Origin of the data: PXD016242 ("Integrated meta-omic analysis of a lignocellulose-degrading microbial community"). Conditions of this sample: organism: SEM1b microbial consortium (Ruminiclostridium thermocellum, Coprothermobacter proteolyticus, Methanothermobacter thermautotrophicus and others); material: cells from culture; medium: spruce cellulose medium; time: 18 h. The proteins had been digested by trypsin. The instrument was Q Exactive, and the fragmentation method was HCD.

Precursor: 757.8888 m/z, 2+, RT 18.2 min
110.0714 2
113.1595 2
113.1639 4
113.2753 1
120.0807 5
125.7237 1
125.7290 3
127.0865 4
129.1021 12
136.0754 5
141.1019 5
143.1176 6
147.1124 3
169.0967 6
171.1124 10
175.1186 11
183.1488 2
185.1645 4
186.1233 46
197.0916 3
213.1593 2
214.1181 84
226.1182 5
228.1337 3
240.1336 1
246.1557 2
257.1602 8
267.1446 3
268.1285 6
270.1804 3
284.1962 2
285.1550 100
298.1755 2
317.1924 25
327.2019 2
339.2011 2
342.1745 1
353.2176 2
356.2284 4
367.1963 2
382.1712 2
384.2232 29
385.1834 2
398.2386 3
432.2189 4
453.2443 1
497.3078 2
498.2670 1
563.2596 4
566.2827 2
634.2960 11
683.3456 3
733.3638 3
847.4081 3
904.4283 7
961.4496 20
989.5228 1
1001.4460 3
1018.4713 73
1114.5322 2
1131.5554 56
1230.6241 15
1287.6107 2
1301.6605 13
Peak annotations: -
Best candidate: no confident match
Precursor neutral mass: 1513.763 Da